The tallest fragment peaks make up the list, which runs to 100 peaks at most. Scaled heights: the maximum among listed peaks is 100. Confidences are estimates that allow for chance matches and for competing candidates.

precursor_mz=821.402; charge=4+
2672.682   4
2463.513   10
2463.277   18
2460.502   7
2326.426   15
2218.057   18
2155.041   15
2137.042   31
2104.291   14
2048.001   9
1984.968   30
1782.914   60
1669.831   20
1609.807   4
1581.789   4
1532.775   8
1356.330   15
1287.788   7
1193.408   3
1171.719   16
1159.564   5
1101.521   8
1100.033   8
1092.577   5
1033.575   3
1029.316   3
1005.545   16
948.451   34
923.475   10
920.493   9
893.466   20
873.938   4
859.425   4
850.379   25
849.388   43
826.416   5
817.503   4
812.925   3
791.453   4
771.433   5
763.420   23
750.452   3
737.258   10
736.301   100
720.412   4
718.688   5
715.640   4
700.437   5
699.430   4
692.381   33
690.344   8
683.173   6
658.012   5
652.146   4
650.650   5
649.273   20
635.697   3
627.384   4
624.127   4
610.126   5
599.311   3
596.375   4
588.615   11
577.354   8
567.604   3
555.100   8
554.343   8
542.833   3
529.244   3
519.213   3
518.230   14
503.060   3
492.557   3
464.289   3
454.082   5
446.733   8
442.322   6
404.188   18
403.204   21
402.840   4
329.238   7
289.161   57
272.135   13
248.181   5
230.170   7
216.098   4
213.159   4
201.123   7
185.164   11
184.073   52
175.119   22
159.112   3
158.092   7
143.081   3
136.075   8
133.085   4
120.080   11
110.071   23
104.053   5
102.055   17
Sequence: (+229.16)-VLYDAELSQMQ(+0.98)THVSDTSVVLSMDNNR, probability 65%; or (+229.16)-VLYDAELSQ(+0.98)MQTHVSDTSVVLSMDNNR, probability 25%
From protein: Keratin, type II cytoskeletal 4 (KRT4, P19013) | Neutral mass: 3281.579 Da
Interpreted peaks for the first candidate: 102.06 -> Imm-E; 104.05 -> Imm-M; 110.07 -> Imm-H; 136.08 -> Imm-Y; 158.09 -> y_1-NH3; 175.12 -> y_1; 230.17 -> tag ion; 272.14 -> y_2-NH3; 289.16 -> y_2; 329.24 -> b_1; 403.20 -> y_3; 442.32 -> b_2; 518.23 -> y_4; 649.27 -> y_5; 720.41 -> b_4; 736.30 -> y_6; 791.45 -> b_5; 849.39 -> y_7; 873.94 -> b_13²⁺; 920.49 -> b_6; 948.45 -> y_8; 1033.58 -> b_7; 1159.56 -> b_19-NH3²⁺; 1609.81 -> b_12; 2218.06 -> b_18-H2O

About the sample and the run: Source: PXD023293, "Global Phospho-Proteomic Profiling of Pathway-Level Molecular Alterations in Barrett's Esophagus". The sample material stems from Homo sapiens. Sample details: material: esophageal biopsy; multiplexed: Barrett's esophagus, paired adjacent normal and non-Barrett's control biopsies. Enzymatic digestion was performed using trypsin. The experiment used Q Exactive HF-X as its mass spectrometer. Where isotope peaks gave a fragment's charge, it was converted to its singly charged m/z.